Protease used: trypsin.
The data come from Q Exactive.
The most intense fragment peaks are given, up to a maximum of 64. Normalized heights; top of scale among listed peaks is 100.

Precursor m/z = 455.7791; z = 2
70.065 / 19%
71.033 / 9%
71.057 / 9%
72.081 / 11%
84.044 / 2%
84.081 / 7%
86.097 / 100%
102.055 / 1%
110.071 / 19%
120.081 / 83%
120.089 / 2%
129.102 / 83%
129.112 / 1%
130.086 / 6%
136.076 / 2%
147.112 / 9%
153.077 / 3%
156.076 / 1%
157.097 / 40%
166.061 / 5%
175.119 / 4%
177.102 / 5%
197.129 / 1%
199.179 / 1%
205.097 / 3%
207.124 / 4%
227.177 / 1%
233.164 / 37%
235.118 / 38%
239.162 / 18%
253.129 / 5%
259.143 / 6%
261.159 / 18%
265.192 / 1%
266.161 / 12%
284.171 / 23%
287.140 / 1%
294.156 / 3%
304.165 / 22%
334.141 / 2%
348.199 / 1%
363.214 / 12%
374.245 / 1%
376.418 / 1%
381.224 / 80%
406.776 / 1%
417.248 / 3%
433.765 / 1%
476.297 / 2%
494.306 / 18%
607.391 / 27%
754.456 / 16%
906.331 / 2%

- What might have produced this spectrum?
  1) [Carbamyl]-LFLLPHK (90%)

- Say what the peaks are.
  imm(P) 70.065
imm(K-NH3) 84.081
imm(L/I) 86.097
imm(H) 110.071
imm(F) 120.081
a1 129.102
y1-NH3 130.086
y1 147.112
b1 157.097
internal LL-CO 199.179
internal PH-CO 207.124
internal LL 227.177
internal FL-CO 233.164
internal PH 235.118
internal FL 261.159
y2-H2O 266.161
y2 284.171
b2 304.165
internal LPH 348.199
y3-H2O 363.214
internal FLL 374.245
y3 381.224
b3 417.248
y4-H2O 476.297
y4 494.306
y5 607.391
y6 754.456

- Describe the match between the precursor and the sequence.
  Since the calculated m/z is 455.7791, the error works out to 0.0 ppm.

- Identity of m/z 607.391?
  Peak m/z 607.391 -> y5: the last 5 residues (LLPHK), charge 1+.

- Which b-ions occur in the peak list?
  b1, b2 and b3.

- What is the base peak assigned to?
  The ion imm(L/I) gives the peak at m/z 86.097; it corresponds to the immonium ion of leucine or isoleucine.